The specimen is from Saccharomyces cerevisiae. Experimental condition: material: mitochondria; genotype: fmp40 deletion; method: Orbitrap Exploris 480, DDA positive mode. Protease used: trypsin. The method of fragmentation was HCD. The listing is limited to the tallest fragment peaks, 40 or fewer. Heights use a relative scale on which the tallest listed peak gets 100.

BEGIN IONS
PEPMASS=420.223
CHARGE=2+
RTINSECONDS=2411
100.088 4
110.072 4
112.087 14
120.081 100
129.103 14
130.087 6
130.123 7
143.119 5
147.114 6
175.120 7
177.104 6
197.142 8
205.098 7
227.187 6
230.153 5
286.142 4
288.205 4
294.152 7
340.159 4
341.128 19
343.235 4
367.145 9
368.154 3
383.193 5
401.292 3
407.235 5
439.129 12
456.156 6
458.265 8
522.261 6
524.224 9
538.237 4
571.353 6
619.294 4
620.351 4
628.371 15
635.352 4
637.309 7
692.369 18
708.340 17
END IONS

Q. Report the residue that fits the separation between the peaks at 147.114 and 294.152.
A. It works out to 147.038, which fits methionine (M) with oxidation (residue mass 147.035).

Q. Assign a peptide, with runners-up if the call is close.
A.
#1 FGIDLM(ox)K (near certain)

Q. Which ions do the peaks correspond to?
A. 120.081 [imm(F)] | 129.103 [y1-H2O+] | 130.087 [y1-NH3+] | 147.114 [y1+] | 177.104 [a2+] | 205.098 [b2+] | 230.153 [y2-CH4SO+] | 286.142 [GID internal] | 294.152 [y2+] | 343.235 [y3-CH4SO+] | 407.235 [y3+] | 458.265 [y4-CH4SO+] | 522.261 [y4+] | 571.353 [y5-CH4SO+] | 628.371 [y6-CH4SO+] | 635.352 [y5+] | 692.369 [y6+]

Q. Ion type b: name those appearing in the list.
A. b2.

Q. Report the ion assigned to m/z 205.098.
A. The peak at m/z 205.098 belongs to b2+, i.e. the first 2 residues (FG), charge 1+.